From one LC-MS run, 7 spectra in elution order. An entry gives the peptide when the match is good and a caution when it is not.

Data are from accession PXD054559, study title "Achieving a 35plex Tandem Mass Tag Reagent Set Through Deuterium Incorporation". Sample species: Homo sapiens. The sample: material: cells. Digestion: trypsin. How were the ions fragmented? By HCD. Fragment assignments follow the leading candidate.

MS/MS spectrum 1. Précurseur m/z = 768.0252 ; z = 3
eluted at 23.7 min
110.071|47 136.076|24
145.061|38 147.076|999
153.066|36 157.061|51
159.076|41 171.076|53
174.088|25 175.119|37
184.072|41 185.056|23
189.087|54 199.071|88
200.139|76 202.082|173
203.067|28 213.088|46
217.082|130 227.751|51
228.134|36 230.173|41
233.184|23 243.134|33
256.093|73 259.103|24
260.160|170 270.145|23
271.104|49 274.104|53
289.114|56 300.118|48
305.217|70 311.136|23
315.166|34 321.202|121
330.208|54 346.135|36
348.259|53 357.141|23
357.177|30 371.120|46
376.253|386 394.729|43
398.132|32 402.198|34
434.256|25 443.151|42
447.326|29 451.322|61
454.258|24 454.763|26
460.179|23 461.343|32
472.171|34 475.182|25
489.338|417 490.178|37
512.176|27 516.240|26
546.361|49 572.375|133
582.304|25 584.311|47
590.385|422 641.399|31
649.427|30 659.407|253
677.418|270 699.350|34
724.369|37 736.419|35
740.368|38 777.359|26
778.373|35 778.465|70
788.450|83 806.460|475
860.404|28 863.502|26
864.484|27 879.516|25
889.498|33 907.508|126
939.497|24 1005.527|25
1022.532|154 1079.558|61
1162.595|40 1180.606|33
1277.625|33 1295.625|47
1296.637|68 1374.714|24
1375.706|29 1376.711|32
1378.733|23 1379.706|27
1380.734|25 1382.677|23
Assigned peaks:
y1: 147.076
y2: 260.160
b1: 376.253
b2: 489.338
b3: 590.385
b4: 677.418
b5: 806.460
b6: 907.508
b7: 1022.532
b8: 1079.558
b9: 1180.606
b10: 1295.625
b11: 1382.677
y2-NH3: 243.134
y3-NH3: 357.177
b3-H2O: 572.375
b4-H2O: 659.407
b5-H2O: 788.450
b6-H2O: 889.498
b9-H2O: 1162.595
b10-H2O: 1277.625
a1: 348.259
a2: 461.343
a5: 778.465
a6: 879.516
internal-GS: 145.061
internal-GT: 159.076
internal-TS-H2O: 171.076
internal-SN-CO: 174.088
internal-SN-H2O: 184.072
internal-DS-H2O: 185.056
internal-TS: 189.087
internal-SE-H2O: 199.071
internal-NI-CO: 200.139
internal-SN: 202.082
internal-DS: 203.067
internal-SE: 217.082
internal-NI: 228.134
internal-TN[+0.9840]G-H2O: 256.093
internal-SNG: 259.103
internal-SNS-H2O: 271.104
internal-TN[+0.9840]G: 274.104
internal-SNS: 289.114
internal-SNI: 315.166
internal-SNGS: 346.135
internal-SSNI: 402.198
whole tag: 305.217
b10 13C: 1296.637
Peptide call: [+304.2071]-ALTSETN[+0.9840]GTDSNGSNSSNIQ 99%
Mods: a TMTpro tag on the N-terminus and deamidation on N7
Elemental formula: C84[13C]7H149N25[15N]2O42
Precursor error: +0.4 ppm

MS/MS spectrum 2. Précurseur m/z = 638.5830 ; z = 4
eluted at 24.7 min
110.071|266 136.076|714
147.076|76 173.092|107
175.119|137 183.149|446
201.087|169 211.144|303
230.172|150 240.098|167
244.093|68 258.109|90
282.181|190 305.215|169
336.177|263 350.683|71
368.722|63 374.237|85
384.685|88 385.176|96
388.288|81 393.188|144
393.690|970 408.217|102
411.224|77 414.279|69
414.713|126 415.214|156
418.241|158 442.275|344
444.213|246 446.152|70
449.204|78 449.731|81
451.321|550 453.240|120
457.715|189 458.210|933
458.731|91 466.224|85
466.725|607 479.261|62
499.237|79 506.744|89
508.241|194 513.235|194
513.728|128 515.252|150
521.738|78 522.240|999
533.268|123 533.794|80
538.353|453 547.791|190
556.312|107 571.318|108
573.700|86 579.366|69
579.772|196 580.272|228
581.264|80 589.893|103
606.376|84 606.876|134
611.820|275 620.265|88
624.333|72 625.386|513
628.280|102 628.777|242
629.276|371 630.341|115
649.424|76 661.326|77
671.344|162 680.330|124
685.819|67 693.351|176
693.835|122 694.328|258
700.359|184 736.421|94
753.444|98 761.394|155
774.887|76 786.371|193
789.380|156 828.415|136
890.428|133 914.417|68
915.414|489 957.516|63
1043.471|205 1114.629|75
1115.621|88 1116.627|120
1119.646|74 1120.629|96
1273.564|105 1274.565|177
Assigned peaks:
y1: 451.321
y2: 538.353
y3: 625.386
y4: 753.444
b1: 442.275
b2: 571.318
b3: 700.359
b3^2: 350.683
b4: 828.415
b4^2: 414.713
b6^2: 515.252
b7^2: 579.772
b8: 1273.564
b9^2: 693.835
y4-NH3: 736.421
b8-H2O^2: 628.280
b8-NH3^2: 628.777
b13-NH3^2: 890.428
a1: 414.279
internal-PIA: 282.181
internal-PIAE: 411.224
internal-SNED: 446.152
imm(H): 110.071
whole tag: 305.215
b4^2 13C: 415.214
b7^2 13C: 580.272
b8-NH3^2 13C: 629.276
b8 13C: 1274.565
Peptide call: [+304.2071]-HEEQSNEDIPIAEQSSK[+304.2071] picked at isotope +2 99%
Mods: a TMTpro tag on the N-terminus and a TMTpro tag on K17
Elemental formula: C95[13C]14H175N25[15N]4O40

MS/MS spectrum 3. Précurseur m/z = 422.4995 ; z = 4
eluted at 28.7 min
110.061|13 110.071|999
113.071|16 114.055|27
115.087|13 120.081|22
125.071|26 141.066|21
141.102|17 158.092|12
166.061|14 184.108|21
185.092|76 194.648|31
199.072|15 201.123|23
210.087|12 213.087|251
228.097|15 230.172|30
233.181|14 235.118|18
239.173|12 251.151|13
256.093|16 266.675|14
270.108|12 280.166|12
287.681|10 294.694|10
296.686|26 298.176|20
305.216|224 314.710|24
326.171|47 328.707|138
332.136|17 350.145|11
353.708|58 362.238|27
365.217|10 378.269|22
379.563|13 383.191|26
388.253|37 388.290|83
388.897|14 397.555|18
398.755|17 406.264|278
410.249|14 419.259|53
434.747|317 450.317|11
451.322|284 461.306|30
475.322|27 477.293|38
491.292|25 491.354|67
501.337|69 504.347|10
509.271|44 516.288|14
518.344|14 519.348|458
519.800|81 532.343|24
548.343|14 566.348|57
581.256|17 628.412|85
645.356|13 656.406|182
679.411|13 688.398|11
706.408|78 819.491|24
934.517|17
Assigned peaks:
y1: 451.322
y2: 566.348
y4: 706.408
y4^2: 353.708
y5: 819.491
y5^2: 410.249
y6: 934.517
y7^2: 516.288
b1: 406.264
b2: 519.348
b3: 656.406
b3^2: 328.707
b5^2: 434.747
b6^2: 491.292
b7^2: 519.800
y2-H2O: 548.343
y4-H2O: 688.398
b2-H2O: 501.337
a1: 378.269
a2: 491.354
a3: 628.412
internal-GT[-18.0106]-CO: 113.071
internal-GT[-18.0106]: 141.066
internal-PD-CO: 185.092
internal-T[-18.0106]D: 199.072
internal-PD: 213.087
internal-HP: 235.118
internal-LH: 251.151
internal-GT[-18.0106]D: 256.093
internal-PDL: 326.171
internal-HPD: 350.145
internal-PDLG: 383.191
internal-PDLGT[-18.0106]D: 581.256
imm(H): 110.071
whole tag: 305.216
Peptide call: [+304.2071]-TLHPDLGT[-18.0106]DK[+304.2071] 85%
Mods: a TMTpro tag on the N-terminus, dehydration on T8 and a TMTpro tag on K10
Elemental formula: C63[13C]14H125N15[15N]4O22
Precursor error: +5.4 ppm

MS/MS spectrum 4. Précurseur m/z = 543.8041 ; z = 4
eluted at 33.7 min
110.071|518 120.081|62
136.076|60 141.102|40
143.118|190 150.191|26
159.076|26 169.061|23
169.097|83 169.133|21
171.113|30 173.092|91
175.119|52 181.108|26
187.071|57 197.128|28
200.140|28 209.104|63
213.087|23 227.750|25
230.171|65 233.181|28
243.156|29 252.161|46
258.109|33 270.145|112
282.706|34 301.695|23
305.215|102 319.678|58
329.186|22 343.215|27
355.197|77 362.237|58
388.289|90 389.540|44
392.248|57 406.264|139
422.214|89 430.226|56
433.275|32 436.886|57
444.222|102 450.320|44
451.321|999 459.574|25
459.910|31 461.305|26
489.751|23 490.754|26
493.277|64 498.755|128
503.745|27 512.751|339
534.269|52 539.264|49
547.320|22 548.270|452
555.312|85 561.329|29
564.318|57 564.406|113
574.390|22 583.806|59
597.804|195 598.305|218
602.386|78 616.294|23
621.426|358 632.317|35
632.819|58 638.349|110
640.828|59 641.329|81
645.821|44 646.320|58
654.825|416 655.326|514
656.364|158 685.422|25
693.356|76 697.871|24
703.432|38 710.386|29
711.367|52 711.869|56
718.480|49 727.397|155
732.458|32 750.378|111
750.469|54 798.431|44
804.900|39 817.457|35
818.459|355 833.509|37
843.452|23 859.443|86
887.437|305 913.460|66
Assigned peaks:
y1: 451.321
y2: 564.406
y2^2: 282.706
y3: 621.426
y4: 750.469
b1: 362.237
b2: 493.277
b3: 564.318
b4: 693.356
b5: 750.378
b6: 887.437
b6^2: 444.222
b7^2: 512.751
b8^2: 548.270
b9^2: 597.804
b10^2: 654.825
b10^3: 436.886
b11^2: 711.367
y4-H2O: 732.458
b7-H2O^2: 503.745
b8-H2O^2: 539.264
b10-H2O^2: 645.821
a6: 859.443
internal-AV-CO: 143.118
internal-EG-CO: 159.076
internal-EG-H2O: 169.061
internal-AV: 171.113
internal-HA-CO: 181.108
internal-EG: 187.071
internal-HA: 209.104
internal-AEG: 258.109
internal-HAVN: 422.214
imm(H): 110.071
whole tag: 305.215
b9^2 13C: 598.305
b10-H2O^2 13C: 646.320
b10^2 13C: 655.326
b11^2 13C: 711.869
Peptide call: [+304.2071]-GMAEGHHAVNIEGLK[+304.2071] picked at isotope +1 99%
Mods: a TMTpro tag on the N-terminus and a TMTpro tag on K15
Elemental formula: C82[13C]14H157N23[15N]4O27S

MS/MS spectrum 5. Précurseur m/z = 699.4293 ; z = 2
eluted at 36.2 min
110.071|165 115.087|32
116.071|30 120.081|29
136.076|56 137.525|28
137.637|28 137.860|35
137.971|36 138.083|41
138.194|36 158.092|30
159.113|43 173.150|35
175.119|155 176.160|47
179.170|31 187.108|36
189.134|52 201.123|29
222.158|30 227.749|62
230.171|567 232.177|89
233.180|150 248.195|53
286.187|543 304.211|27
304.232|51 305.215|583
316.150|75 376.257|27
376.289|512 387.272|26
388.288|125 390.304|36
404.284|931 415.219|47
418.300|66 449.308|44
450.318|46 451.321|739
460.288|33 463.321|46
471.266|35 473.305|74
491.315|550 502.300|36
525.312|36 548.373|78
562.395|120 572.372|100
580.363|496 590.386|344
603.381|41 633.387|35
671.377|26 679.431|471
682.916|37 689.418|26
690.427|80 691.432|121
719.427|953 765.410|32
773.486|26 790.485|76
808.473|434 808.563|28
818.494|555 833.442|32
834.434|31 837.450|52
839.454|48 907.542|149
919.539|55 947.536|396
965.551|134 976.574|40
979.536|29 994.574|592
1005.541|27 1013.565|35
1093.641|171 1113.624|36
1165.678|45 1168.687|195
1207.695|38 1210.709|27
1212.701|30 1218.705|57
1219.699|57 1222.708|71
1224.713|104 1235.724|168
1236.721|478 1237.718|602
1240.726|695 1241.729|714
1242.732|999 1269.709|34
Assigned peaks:
y1: 451.321
y2: 580.363
y3: 679.431
y4: 808.473
y5: 907.542
y6: 994.574
b1: 404.284
b2: 491.315
b3: 590.386
b4: 719.427
b5: 818.494
b6: 947.536
b2-H2O: 473.305
b3-H2O: 572.372
a1: 376.289
a2: 463.321
a4: 691.432
a6: 919.539
parent-H2O^2: 690.427
internal-SV-CO: 159.113
internal-SV: 187.108
internal-SVE: 316.150
internal-SVEV: 415.219
whole tag: 305.215
Peptide call: [+304.2071]-VSVEVEK[+304.2071] 99%
Mods: a TMTpro tag on the N-terminus and a TMTpro tag on K7
Elemental formula: C50[13C]14H110N10[15N]4O19
Precursor error: +1.3 ppm

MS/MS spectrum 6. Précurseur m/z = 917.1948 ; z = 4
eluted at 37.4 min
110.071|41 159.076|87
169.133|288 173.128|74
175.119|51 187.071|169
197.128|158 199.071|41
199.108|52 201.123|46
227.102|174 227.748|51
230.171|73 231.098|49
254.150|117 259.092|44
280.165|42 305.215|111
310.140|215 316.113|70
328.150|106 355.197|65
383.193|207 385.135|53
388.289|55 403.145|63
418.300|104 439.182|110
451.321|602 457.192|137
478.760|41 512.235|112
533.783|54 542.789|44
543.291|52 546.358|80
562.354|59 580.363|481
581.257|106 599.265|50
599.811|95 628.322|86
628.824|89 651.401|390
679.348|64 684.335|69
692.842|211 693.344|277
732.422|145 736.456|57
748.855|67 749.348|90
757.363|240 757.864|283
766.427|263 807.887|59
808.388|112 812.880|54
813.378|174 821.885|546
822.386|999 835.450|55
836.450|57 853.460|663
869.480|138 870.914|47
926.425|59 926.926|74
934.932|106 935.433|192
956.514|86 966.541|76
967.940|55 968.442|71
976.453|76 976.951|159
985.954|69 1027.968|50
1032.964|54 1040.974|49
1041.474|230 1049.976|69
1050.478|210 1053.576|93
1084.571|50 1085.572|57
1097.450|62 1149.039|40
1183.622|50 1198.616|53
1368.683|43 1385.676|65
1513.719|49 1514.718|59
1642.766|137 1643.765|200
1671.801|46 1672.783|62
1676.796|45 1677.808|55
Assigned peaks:
y1: 451.321
y2: 580.363
y3: 651.401
y4: 766.427
y5: 853.460
y6: 966.541
y7: 1053.576
y10: 1368.683
b1: 418.300
b2: 546.358
b4: 732.422
b5: 869.480
b6: 956.514
b6^2: 478.760
b7: 1084.571
b7^2: 542.789
b8: 1198.616
b8^2: 599.811
b9^2: 628.322
b10^2: 692.842
b11: 1513.719
b11^2: 757.363
b12: 1642.766
b12^2: 821.885
b14^2: 934.932
b16^2: 1049.976
y2-H2O: 562.354
y5-H2O: 835.450
b7-H2O^2: 533.783
b10-NH3^2: 684.335
b11-NH3^2: 748.855
b12-H2O^2: 812.880
b12-NH3^2: 813.378
b14-NH3^2: 926.425
b15-H2O^2: 976.453
b15-NH3^2: 976.951
b16-H2O^2: 1040.974
b16-NH3^2: 1041.474
internal-GE-CO: 159.076
internal-PV-CO: 169.133
internal-SI-CO: 173.128
internal-GE: 187.071
internal-PV: 197.128
internal-EP-CO: 199.108
internal-SI: 201.123
internal-EP: 227.102
internal-ET: 231.098
internal-PVG: 254.150
internal-EE: 259.092
internal-PET-H2O: 310.140
internal-GEE: 316.113
internal-PET: 328.150
internal-EPVG: 383.193
internal-GEES: 403.145
internal-EPET: 457.192
internal-PVGEE: 512.235
internal-PVGEES: 599.265
imm(H): 110.071
whole tag: 305.215
b7^2 13C: 543.291
b9^2 13C: 628.824
b10^2 13C: 693.344
b11^2 13C: 757.864
b12^2 13C: 822.386
y5-H2O 13C: 836.450
b14-NH3^2 13C: 926.926
b14^2 13C: 935.433
b16^2 13C: 1050.478
b7 13C: 1085.572
b11 13C: 1514.718
b12 13C: 1643.765
Peptide call: [+304.2071]-LQGEHSQNGEEEPETEPVGEESISDAEK[+304.2071] picked at isotope +3 99%
Mods: a TMTpro tag on the N-terminus and a TMTpro tag on K28
Elemental formula: C140[13C]14H242N36[15N]4O62

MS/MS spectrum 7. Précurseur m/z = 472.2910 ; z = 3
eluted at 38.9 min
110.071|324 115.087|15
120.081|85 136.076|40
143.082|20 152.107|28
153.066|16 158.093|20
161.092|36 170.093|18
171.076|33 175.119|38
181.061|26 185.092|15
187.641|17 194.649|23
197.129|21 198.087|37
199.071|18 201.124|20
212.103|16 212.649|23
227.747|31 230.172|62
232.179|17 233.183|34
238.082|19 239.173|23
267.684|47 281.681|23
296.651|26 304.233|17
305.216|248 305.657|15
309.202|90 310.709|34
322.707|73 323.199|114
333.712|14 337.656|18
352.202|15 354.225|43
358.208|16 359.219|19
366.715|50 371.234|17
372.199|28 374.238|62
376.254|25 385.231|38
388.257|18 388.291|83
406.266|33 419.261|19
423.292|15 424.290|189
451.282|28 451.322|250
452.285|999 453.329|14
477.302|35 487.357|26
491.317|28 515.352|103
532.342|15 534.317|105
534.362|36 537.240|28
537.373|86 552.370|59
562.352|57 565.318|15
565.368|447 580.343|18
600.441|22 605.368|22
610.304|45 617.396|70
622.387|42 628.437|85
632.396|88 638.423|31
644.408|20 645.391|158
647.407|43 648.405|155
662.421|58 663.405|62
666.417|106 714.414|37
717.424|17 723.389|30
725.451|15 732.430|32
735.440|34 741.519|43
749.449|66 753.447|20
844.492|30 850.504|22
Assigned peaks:
y1: 451.322
y2: 534.362
y2^2: 267.684
y3: 662.421
y4: 749.449
y5: 850.504
b1: 452.285
b2: 565.368
b3: 666.417
b4: 753.447
y3-H2O: 644.408
y3-NH3: 645.391
y3-H2O^2: 322.707
y3-NH3^2: 323.199
y4-NH3: 732.430
y4-NH3^2: 366.715
b3-H2O: 648.405
b4-H2O: 735.440
a1: 424.290
a2: 537.373
a3: 638.423
a4: 725.451
internal-QT[-18.0106]: 212.103
imm(F): 120.081
whole tag: 305.216
Peptide call: [+304.2071]-FLTSQT[-18.0106]K[+304.2071] 60%; [+304.2071]-FLTS[-18.0106]QTK[+304.2071] 15%
Same sequence; the site is what is uncertain.